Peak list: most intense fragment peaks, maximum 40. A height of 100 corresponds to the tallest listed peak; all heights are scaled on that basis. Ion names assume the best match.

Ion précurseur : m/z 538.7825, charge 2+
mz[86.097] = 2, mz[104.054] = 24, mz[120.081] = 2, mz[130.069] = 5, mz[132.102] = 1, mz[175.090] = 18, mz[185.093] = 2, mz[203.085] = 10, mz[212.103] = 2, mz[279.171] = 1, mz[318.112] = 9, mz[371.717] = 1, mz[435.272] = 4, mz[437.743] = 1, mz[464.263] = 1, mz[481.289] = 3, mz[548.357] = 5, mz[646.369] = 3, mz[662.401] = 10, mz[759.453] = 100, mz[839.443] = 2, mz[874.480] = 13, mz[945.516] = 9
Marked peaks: 132.102 is y1 +L, 279.171 is y2 +F, 435.272 is y3 +R, 548.357 is y4 +I, 662.401 is y5 +N, 759.453 is y6 +P, 874.480 is y7 +D, 437.743 is y7++, 945.516 is y8 +A, 203.085 is b2 +MA, 318.112 is b3 +D, 371.717 is y6-NH3++, 175.090 is a2, 212.103 is int PN, 481.289 is int PNIR, 86.097 is imm L/I, 104.054 is imm M, 120.081 is imm F
Peptide call: MADPNIRFL
Probability correct: 99%
Mods: none
Share of listed intensity explained: 94%
Bonds covered: 8 of 8
Protein: Stimulator of interferon genes protein (STING1, Q86WV6)
Protein's organism: Homo sapiens
Order not shown by the fragments: none

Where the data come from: Sample origin: Homo sapiens. Survey of the MHC class I immunopeptidome of primary high-grade serous ovarian cancer tumors to find tumor-specific antigens, including those from non-exonic and aberrantly expressed sequences. Each tumor was analysed separately, with some tumors injected twice; there are no treatment or control groups. Tumor homogenized in CHAPS lysis buffer; MHC class I peptides immunoprecipitated with W6/32 antibody beads, dried; nano-LC C18 56-min gradient on Q Exactive HF, data-dependent top-20 MS/MS. Sample conditions: material: ovarian tumor tissue; clinical group: high-grade serous ovarian carcinoma; extract: MHC class I immunoprecipitated peptides (W6/32). No protease digestion was performed before the peptides were measured. Instrument: Q Exactive HF.